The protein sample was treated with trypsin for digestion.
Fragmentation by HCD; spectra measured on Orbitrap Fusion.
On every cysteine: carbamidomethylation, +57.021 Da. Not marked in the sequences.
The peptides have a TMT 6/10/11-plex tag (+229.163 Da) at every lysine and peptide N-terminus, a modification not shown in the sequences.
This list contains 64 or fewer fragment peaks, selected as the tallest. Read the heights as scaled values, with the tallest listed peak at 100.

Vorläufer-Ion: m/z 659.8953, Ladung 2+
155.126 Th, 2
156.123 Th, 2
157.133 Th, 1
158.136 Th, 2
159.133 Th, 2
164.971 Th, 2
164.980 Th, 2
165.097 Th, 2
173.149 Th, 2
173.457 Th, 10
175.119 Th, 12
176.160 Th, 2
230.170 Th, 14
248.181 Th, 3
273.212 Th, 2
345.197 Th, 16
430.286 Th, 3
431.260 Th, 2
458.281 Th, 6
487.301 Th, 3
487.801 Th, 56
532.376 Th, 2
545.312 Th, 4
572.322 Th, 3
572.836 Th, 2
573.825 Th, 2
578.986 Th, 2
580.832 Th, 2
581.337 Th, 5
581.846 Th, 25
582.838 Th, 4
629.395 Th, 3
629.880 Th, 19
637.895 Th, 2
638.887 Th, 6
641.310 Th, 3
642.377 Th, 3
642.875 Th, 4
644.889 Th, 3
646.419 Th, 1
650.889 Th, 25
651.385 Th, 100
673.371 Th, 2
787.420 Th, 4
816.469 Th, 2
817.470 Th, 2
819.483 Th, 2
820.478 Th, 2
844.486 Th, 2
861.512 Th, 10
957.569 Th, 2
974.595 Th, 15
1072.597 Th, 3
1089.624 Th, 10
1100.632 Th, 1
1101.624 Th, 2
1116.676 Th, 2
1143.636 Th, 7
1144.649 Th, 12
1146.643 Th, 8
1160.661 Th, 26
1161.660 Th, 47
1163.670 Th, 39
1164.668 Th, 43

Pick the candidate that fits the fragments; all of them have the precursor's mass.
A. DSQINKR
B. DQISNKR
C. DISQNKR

Candidate C. Per candidate, the matched b and y ions number 9 for A, 9 for B and 13 for C.

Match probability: 99%
Peak identities:
- 175.119: y1+
- 230.170: whole tag
- 345.197: b1+
- 430.286: a2+
- 431.260: y5++
- 458.281: b2+
- 487.801: y6++
- 532.376: y2+
- 545.312: b3+
- 572.836: b6++
- 629.395: y3-NH3+
- 646.419: y3+
- 650.889: precursor-H2O++
- 651.385: precursor-NH3++
- 673.371: b4+
- 787.420: b5+
- 844.486: y5-NH3+
- 861.512: y5+
- 957.569: y6-NH3+
- 974.595: y6+